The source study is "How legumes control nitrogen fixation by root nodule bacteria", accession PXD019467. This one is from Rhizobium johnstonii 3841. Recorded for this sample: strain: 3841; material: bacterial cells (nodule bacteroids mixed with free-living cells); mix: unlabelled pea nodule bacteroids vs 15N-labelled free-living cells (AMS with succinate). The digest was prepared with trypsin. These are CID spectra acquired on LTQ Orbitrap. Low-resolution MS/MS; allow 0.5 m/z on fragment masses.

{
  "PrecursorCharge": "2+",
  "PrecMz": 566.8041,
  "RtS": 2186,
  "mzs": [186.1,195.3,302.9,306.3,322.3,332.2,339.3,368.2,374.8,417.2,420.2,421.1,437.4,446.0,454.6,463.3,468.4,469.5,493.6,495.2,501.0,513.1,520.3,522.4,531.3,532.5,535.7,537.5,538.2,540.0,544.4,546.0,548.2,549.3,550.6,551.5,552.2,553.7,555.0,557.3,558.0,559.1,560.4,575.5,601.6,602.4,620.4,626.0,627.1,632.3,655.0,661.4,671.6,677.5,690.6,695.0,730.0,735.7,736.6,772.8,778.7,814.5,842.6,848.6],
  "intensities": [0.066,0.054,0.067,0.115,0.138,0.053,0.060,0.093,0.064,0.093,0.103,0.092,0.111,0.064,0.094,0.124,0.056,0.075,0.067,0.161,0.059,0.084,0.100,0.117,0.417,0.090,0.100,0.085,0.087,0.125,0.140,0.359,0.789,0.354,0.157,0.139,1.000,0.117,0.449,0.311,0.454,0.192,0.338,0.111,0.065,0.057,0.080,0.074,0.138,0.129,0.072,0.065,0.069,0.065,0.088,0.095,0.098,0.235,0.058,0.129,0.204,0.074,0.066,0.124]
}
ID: ANVIC(cam)PGFVR
Chance of being right: 0.95
Formula: C50H81N15O13S
Theoretical neutral mass: 1131.5859 Da
Bonds covered: 5 of 9
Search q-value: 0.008
From protein: D-beta-hydroxybutyrate dehydrogenase like protein (bdhA2, Q1M910)
Measured neutral mass: 1131.594 Da
Order not fixed by the main ion series: P6-R10
Fragment annotation:
575.5	y5
735.7	y6 +C(cam)
848.6	y7 +I
531.3	y9++ +NV
186.1	b2 +AN
842.6	b8-NH3
558.0	parent-H2O++
736.6	y6 isotope